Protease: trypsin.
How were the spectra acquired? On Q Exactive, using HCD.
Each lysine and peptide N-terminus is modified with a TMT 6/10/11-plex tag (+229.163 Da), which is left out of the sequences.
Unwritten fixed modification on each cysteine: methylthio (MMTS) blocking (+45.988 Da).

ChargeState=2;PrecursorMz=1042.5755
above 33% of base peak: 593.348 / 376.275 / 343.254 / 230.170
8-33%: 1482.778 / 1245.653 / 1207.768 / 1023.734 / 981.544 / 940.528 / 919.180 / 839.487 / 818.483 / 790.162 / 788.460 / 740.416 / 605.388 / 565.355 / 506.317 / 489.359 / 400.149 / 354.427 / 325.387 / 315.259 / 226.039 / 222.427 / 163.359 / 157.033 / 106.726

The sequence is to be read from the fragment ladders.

For the precursor at m/z 1042.5755 in charge state 2+, the neutral mass is 2083.136 Da.

The y series is read from the C-terminus and starts from water plus a proton (19.018):
y1 376.275: +357.257 = K(+229.16)
y2 489.359: +113.084 = L/I
y ion 818.483: +329.124 = an unresolved gap
y ion 981.544: +163.061 = Y
y ion 1245.653: +264.109 = maybe T + Y; order not shown
Step from the final y ion to the whole peptide (MH+): 838.49 = an unresolved gap

b fragments, read from the N-terminus, starting with one proton (1.007):
b1 343.254: +342.247 = L/I with the terminal +229.16
b2 506.317: +163.063 = Y
b3 593.348: +87.031 = S
b4 740.416: +147.068 = F
b5 839.487: +99.071 = V
b6 940.528: +101.041 = T

The complement of y 981.544 lies 163.08 from b 940.528: Y

Putting the steps together: LYSFVTYY[329.124]LK. This is not a full sequence. Each L may be isoleucine.

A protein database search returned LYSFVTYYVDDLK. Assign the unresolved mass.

- VDD: calculated 329.122, observed 329.124
The peptide's calculated mass is 2083.128 Da.

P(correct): 99%
Labelled peaks:
mz,ion
230.170,intact tag
315.259,a1
343.254,b1
376.275,y1
489.359,y2
506.317,b2
565.355,a3
593.348,b3
740.416,b4
818.483,y5
839.487,b5
940.528,b6
981.544,y6
1245.653,y8